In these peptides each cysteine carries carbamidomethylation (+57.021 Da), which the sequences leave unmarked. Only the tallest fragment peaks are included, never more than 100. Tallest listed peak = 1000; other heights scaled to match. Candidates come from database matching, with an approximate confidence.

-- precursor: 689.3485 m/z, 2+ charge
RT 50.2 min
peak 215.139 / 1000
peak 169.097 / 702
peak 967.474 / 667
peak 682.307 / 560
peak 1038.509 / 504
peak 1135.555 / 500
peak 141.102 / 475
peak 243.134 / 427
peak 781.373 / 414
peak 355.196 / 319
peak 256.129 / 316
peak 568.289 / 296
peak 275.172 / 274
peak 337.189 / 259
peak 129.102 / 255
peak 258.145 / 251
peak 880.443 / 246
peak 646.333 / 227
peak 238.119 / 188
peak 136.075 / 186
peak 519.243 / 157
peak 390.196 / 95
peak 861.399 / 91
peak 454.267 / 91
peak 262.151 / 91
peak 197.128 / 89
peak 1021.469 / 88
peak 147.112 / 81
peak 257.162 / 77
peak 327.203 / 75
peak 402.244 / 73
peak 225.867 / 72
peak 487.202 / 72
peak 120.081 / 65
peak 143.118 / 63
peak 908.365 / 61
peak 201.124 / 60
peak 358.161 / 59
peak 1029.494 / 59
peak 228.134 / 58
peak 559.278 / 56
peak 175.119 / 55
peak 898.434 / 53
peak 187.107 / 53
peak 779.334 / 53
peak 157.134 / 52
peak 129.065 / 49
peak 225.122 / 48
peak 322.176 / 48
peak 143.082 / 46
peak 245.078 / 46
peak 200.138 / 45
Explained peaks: 147.112 (y_1+), 275.172 (y_2+), 390.196 (y_3+), 519.243 (y_4+), 682.307 (y_5+), 781.373 (y_6+), 880.443 (y_7+), 967.474 (y_8+), 1038.509 (y_9+), 1135.555 (y_10+), 568.289 (y_10++), 243.134 (b_2+), 129.102 (y_1-H2O+), 257.162 (y_2-H2O+), 258.145 (y_2-NH3+), 559.278 (y_10-H2O++), 225.122 (b_2-H2O+), 322.176 (b_3-H2O+), 215.139 (a_2+), 141.102 (int. PA-CO), 169.097 (int. PA), 187.107 (int. SV), 238.119 (int. PAS-H2O), 245.078 (int. ED), 256.129 (int. PAS), 355.196 (int. PASV), 454.267 (int. PASVV), 136.075 (Y immonium)
Best candidate: EIPASVVYEDQK 0.99
Molecular formula: C61H96N14O22
Calculated monoisotopic mass: 1376.6824 Da
Protein match: HIT domain-containing protein (LOC101259703, A0A3Q7F0Z5)
Protein positions: 78-89
Stretches of unproven order: E1-I2

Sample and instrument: The sample was obtained from Solanum lycopersicum. Recorded for this sample: strain: Micro-Tom; material: stamens from 10 mm floral buds. Protease: trypsin. MS/MS acquired on Q Exactive.